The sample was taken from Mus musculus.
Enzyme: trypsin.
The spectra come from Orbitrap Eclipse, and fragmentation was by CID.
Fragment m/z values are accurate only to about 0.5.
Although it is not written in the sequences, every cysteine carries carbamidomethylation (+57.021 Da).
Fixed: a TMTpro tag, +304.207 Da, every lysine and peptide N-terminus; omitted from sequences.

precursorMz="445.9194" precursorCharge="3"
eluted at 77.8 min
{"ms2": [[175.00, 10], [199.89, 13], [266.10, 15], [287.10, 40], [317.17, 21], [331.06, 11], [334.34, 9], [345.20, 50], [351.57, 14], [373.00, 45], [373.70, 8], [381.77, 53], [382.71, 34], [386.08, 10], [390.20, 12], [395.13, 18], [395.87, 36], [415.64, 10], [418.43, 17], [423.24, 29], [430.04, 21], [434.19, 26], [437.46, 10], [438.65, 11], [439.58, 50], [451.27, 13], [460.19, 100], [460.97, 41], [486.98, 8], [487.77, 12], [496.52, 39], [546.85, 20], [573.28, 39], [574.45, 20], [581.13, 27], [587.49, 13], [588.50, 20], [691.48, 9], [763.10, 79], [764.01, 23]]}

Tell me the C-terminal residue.
R, arginine.

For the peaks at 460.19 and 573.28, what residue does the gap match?
They sit 113.09 apart, and that matches leucine or isoleucine (L/I) (residue mass 113.08).

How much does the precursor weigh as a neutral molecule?
Computed: 1334.736 Da. Method: (m/z − 1.00728) × 3.

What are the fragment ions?
175.00 y1, 345.20 y3, 460.19 y4, 573.28 y5, 287.10 y5(2+), 351.57 y6(2+), 395.13 y7(2+), 418.43 b1, 438.65 b5(2+), 496.52 b6(2+), 581.13 b8(2+), 390.20 a1

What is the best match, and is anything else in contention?
* LESELDGLR (0.99)

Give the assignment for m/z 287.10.
The signal at m/z 287.10 corresponds to y5(2+), namely the last 5 residues (LDGLR), charge 2+.

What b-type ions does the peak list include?
b1, b5, b6 and b8.

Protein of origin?
3-hydroxyanthranilate 3,4-dioxygenase (Haao, Q78JT3), residues 109 to 117.

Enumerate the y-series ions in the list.
y1, y3, y4, y5, y6 and y7.